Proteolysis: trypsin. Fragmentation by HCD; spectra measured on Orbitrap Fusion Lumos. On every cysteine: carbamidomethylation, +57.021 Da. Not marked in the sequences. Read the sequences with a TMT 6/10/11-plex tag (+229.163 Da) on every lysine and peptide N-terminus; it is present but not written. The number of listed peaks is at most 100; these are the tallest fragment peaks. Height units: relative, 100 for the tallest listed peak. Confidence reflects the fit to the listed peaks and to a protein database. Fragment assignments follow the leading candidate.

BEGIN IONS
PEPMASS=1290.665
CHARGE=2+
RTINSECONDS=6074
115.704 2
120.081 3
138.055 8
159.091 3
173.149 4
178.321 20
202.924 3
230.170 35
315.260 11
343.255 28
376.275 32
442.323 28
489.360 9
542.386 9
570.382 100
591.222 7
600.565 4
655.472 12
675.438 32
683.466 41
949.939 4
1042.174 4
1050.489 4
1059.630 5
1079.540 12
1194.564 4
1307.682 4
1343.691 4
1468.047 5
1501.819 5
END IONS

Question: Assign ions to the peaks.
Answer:
376.28 → y1 +K
489.36 → y2 +I
675.44 → y3 +W
1079.54 → y6 +CED
1194.56 → y7 +D
343.26 → b1 +I
442.32 → b2 +V
570.38 → b3 +Q
683.47 → b4 +I
315.26 → a1
542.39 → a3
655.47 → a4
591.22 → internal PFCGE
120.08 → Imm-F
159.09 → Imm-W
230.17 → tag ion

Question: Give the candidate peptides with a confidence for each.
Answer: {"IVQIPFCGEIDCEDWIK": 0.99}

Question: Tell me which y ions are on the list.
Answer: y1, y2, y3, y6 and y7.